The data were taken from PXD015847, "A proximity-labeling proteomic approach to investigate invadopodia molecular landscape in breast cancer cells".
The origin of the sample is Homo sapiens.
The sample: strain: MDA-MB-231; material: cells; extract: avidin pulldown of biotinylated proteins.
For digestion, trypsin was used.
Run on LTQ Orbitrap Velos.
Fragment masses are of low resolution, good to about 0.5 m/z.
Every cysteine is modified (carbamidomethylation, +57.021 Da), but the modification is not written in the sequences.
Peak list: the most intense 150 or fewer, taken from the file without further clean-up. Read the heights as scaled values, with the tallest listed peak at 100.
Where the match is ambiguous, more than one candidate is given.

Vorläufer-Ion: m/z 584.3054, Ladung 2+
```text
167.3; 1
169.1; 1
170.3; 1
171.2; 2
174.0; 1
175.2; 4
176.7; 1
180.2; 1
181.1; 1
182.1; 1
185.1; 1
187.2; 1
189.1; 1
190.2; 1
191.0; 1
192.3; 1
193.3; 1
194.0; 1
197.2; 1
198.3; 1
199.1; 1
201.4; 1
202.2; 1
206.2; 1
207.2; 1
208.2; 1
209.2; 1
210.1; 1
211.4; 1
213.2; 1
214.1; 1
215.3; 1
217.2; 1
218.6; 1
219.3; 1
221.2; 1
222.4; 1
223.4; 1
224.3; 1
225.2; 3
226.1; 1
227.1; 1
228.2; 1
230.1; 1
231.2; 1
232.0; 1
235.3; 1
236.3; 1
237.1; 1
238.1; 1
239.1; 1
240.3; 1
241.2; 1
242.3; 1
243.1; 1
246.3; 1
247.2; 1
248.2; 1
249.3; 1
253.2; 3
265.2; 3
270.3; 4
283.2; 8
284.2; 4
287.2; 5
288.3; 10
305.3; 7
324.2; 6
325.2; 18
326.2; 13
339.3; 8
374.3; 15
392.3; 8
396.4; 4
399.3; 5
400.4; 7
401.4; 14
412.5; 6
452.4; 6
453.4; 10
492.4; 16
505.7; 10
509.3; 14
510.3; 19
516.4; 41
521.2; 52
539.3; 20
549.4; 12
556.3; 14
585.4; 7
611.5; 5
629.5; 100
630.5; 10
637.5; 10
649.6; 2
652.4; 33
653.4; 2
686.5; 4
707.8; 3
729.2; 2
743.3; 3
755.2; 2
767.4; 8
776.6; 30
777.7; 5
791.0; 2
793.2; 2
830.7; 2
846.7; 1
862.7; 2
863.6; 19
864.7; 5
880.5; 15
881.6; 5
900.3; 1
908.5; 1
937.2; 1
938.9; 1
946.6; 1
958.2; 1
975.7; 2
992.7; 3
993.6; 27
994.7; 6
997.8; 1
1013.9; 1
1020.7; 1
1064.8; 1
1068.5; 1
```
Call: [+27.9949]-EFSFLDILR (confidence 90%)
Chemical formula: C55H82N12O16
Intensity explained: 63%
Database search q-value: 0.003
Protein match: TBC1 domain family member 15 (TBC1D15, Q8TC07)
Precursor neutral mass: 1166.596 Da
Fragment assignments: y5 = 629.5 | b4-H2O = 521.2 | y4 = 516.4 | b5 = 652.4 | y6 = 776.6 | b8 = 993.6 | b4 = 539.3 | y7 = 863.6 | b3-H2O = 374.3 | b7 = 880.5 | y3 = 401.4 | y2 = 288.3 | y5 isotope = 630.5 | b6 = 767.4 | b3 = 392.3 | b2 = 305.3 | b8 isotope = 994.7 | b7 isotope = 881.6 | b2-H2O = 287.2 | y7 isotope = 864.7 | y6 isotope = 777.7 | y5-H2O = 611.5 | y1 = 175.2 | y2-H2O = 270.3 | y8-H2O = 992.7 | b5 isotope = 653.4